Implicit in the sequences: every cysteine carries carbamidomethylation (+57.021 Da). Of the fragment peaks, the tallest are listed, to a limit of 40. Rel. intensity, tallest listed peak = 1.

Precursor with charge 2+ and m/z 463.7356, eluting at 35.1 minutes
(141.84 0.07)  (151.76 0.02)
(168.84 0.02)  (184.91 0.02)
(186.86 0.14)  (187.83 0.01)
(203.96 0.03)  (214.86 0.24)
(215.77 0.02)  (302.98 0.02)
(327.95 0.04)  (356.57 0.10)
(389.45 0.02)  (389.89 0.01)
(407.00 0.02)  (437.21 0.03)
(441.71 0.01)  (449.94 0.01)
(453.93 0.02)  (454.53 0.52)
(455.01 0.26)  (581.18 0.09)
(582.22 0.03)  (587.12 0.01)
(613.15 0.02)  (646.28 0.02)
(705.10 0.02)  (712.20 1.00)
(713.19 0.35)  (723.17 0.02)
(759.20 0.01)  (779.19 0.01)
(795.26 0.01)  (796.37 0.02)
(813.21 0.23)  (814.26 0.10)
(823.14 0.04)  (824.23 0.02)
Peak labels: {"a2+ or y2-NH3+": 186.86, "y2+": 203.96, "b2+": 214.86, "b3-H2O+": 327.95, "y6++": 356.57, "y7++": 407.00, "p-H2O++": 454.53, "y5+": 581.18, "y5+ M+1": 582.22, "b6-H2O+": 705.10, "y6+": 712.20, "y6+ M+1": 713.19, "b6+": 723.17, "y7+": 813.21, "y7+ M+1": 814.26}
Possible sequences:
#1 ITMDYVGK	95%
Chemical formula: C41H67N9O13S; Theoretical neutral mass: 925.4579 Da; Matched intensity: 81%; Bond coverage: 4 of 7; Precursor neutral mass: 925.457 Da; Order not shown by the fragments: D4-V6, G7-K8

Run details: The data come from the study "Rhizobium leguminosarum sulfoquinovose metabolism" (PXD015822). Material from Rhizobium cf. leguminosarum was analysed. Sample details: material: whole cell lysate; treatment: sulfoquinovose. The peptides come from proteins digested with trypsin. Precursors were fragmented using CID; instrument: LTQ Orbitrap Elite. MS2 resolution: low (0.5 m/z tolerance).